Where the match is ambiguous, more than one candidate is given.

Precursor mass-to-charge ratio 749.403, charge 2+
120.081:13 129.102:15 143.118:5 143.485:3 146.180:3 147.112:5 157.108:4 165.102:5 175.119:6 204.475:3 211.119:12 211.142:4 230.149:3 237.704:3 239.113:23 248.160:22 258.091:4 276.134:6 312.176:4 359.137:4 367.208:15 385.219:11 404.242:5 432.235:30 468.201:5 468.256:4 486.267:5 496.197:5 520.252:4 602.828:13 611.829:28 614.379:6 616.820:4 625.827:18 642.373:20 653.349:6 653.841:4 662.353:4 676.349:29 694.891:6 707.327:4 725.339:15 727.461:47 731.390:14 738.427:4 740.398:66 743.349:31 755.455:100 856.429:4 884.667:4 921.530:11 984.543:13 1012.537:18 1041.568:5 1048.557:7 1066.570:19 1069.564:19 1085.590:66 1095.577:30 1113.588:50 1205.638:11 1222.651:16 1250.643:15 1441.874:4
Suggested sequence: FQRPLLPC[+57.0215]THTK
Estimated confidence: 0.99
Mods: carbamidomethylation on C8; Elemental formula: C67H108N20O17S; Monoisotopic mass: 1496.7922 Da; Explained intensity: 84%; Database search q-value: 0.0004; Neutral mass: 1496.791 Da; Stretches of unproven order: F1-Q2, P4-L5, P7-C8
Explained peaks: y1 (147.112), y2 (248.160), y3 (385.219), y4 (486.267), y6 (743.349), y7 (856.429), y9 (1066.570), b2 (276.134), b3 (432.235), b5 (642.373), b6 (755.455), b8 (1012.537), b9 (1113.588), b10 (1250.643), b10^2 (625.827), b11^2 (676.349), y1-H2O (129.102), y2-H2O (230.149), y3-H2O (367.208), y4-H2O (468.256), y6-H2O (725.339), y9-H2O (1048.557), y10-NH3 (1205.638), y10-H2O^2 (602.828), b6-NH3 (738.427), b9-H2O (1095.577), b10-H2O^2 (616.820), a3 (404.242), a5 (614.379), a6 (727.461), a8 (984.543), a9 (1085.590), a10 (1222.651), precursor-H2O^2 (740.398), int(TH-CO) (211.119), int(PL) (211.142), int(TH) (239.113), int(PC[+57.0215]) (258.091), int(PC[+57.0215]T) (359.137), int(PC[+57.0215]TH) (496.197), F immonium (120.081)

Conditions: Digestion was done with trypsin. For these measurements the instrument was Orbitrap Fusion.